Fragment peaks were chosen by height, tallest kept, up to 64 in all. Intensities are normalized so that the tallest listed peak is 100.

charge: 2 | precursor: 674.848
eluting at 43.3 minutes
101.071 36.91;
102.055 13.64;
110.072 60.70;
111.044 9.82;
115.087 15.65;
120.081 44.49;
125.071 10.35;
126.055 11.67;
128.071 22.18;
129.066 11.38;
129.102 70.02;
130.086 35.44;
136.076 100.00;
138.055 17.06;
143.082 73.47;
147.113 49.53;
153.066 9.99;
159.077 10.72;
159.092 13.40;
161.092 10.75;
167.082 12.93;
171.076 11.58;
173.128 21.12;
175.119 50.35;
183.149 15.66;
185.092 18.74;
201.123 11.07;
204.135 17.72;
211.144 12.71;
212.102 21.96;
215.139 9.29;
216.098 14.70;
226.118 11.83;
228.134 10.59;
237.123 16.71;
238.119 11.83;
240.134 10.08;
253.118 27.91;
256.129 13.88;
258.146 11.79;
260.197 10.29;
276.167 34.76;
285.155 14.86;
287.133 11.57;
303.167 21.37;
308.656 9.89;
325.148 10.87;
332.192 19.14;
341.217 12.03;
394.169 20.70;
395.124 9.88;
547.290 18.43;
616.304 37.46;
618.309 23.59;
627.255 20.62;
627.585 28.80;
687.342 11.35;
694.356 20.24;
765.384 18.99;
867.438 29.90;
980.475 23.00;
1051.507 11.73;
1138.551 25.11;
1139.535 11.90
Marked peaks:
* 147.113 = y(1)
* 204.135 = y(2)
* 332.192 = y(4)
* 547.290 = y(6)
* 694.356 = y(7)
* 765.384 = y(8)
* 980.475 = y(10)
* 1051.507 = y(11)
* 1138.551 = y(12)
* 618.309 = y(13)²⁺
* 211.144 = b(2)
* 129.102 = y(1)-H2O
* 130.086 = y(1)-NH3
* 258.146 = y(3)-NH3
* 183.149 = a(2)
* 238.119 = int. PSA-H2O
* 256.129 = int. PSA
* 287.133 = int. ASQ
* 101.071 = Q immonium
* 120.081 = F immonium
Sequence: LPSASQAFSQGAGK
Confidence in the match: very strong, 99%
Runners-up: none in contention
Formula: C58H93N17O20 | Calculated mass: 1347.6783 Da | Matched intensity: 35% | Residues whose order the peaks leave open: S5-Q6, S9-Q10, G11-A12

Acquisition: Sample organism: Drosophila melanogaster. Proteins were cut into peptides with trypsin. Setup: Q Exactive, HCD.